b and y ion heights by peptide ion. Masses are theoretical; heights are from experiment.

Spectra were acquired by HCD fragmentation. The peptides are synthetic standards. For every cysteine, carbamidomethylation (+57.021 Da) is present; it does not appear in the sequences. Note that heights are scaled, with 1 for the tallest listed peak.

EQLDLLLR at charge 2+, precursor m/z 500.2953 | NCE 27
> 175.119 <0.285> "y1"
> 257.689 <0.008> "y4++"
> 258.108 <0.315> "b2"
> 288.203 <0.562> "y2"
> 315.203 <0.004> "y5++"
> 371.193 <0.028> "b3"
> 371.745 <0.101> "y6++"
> 401.287 <0.754> "y3"
> 435.774 <0.020> "y7++"
> 486.219 <0.009> "b4"
> 514.371 <0.600> "y4"
> 599.304 <0.007> "b5"
> 629.398 <1.000> "y5"
> 712.388 <0.004> "b6"
> 742.482 <0.868> "y6"
> 825.472 <0.002> "b7"
> 870.541 <0.010> "y7"

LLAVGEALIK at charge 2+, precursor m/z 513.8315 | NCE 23
> 147.113 <0.045> "y1"
> 227.175 <0.695> "b2"
> 260.197 <0.020> "y2"
> 298.213 <0.270> "b3"
> 365.229 <0.010> "y7++"
> 373.281 <0.008> "y3"
> 397.281 <0.089> "b4"
> 400.747 <0.053> "y8++"
> 444.318 <0.023> "y4"
> 457.289 <0.061> "y9++"
> 573.361 <0.025> "y5"
> 630.382 <0.396> "y6"
> 654.382 <0.017> "b7"
> 729.451 <0.270> "y7"
> 800.488 <1.000> "y8"
> 913.572 <0.069> "y9"

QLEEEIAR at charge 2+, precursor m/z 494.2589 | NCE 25
> 175.119 <0.215> "y1"
> 242.150 <0.179> "b2"
> 244.645 <0.005> "y4++"
> 246.156 <0.641> "y2"
> 309.166 <0.017> "y5++"
> 359.240 <0.429> "y3"
> 371.193 <0.048> "b3"
> 373.688 <0.069> "y6++"
> 430.230 <0.023> "y7++"
> 488.283 <0.622> "y4"
> 500.235 <0.005> "b4"
> 617.325 <0.762> "y5"
> 629.278 <0.004> "b5"
> 742.362 <0.004> "b6"
> 746.368 <1.000> "y6"
> 813.399 <0.005> "b7"
> 859.452 <0.120> "y7"

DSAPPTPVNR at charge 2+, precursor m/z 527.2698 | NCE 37
> 175.119 <0.074> "y1"
> 203.066 <0.068> "b2"
> 274.103 <0.015> "b3"
> 289.162 <0.018> "y2"
> 293.669 <0.023> "y5++"
> 342.195 <0.215> "y6++"
> 371.156 <0.008> "b4"
> 388.230 <0.025> "y3"
> 390.722 <0.821> "y7++"
> 485.283 <0.560> "y4"
> 586.331 <0.171> "y5"
> 683.383 <1.000> "y6"
> 780.436 <0.449> "y7"
> 851.473 <0.021> "y8"

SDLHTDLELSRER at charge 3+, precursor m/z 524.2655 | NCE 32
> 175.119 <0.194> "y1"
> 203.066 <0.105> "b2"
> 316.150 <0.019> "b3"
> 330.693 <0.141> "y5++"
> 395.214 <0.094> "y6++"
> 451.756 <0.369> "y7++"
> 453.209 <0.093> "b4"
> 509.270 <0.200> "y8++"
> 559.794 <1.000> "y9++"
> 628.323 <0.659> "y10++"
> 634.318 <0.024> "b11++"
> 684.865 <0.146> "y11++"
> 698.839 <0.029> "b12++"
> 742.379 <0.052> "y12++"
> 911.411 <0.027> "b8"

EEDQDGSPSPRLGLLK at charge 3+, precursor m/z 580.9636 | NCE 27
> 147.113 <0.076> "y1"
> 259.092 <0.106> "b2"
> 260.197 <0.032> "y2"
> 374.119 <0.009> "b3"
> 398.774 <0.061> "y7++"
> 430.302 <0.005> "y4"
> 442.290 <0.056> "y8++"
> 490.816 <0.895> "y9++"
> 502.178 <0.006> "b4"
> 534.332 <0.221> "y10++"
> 543.386 <0.004> "y5"
> 562.843 <0.935> "y11++"
> 617.205 <0.011> "b5"
> 620.356 <1.000> "y12++"
> 684.386 <0.198> "y13++"
> 741.899 <0.560> "y14++"
> 796.540 <0.045> "y7"
> 806.420 <0.043> "y15++"
> 883.572 <0.017> "y8"
> 980.625 <0.079> "y9"
> 1067.657 <0.004> "y10"
> 1124.679 <0.012> "y11"
> 1239.706 <0.012> "y12"